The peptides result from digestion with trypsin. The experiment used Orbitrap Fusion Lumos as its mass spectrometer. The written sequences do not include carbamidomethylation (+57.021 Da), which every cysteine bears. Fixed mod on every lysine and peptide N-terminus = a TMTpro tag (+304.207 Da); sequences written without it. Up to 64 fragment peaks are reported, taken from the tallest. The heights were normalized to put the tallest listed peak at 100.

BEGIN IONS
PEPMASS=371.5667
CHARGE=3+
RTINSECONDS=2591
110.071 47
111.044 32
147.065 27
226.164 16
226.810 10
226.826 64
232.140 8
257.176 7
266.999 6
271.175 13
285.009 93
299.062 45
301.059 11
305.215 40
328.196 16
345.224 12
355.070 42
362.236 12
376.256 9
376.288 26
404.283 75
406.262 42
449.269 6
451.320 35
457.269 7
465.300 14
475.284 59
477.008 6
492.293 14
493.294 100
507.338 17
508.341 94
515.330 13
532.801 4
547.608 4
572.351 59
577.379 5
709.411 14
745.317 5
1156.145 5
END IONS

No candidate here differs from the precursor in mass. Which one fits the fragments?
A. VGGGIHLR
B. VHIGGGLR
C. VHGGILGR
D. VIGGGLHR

C, i.e. VHGGILGR.

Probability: 99%
Labelled peaks: imm(H) = 110.071; y2 = 232.140; b2^2 = 271.175; intact tag = 305.215; b4^2 = 328.196; y3 = 345.224; a1 = 376.288; b1 = 404.283; y5 = 515.330; y6 = 572.351; y7 = 709.411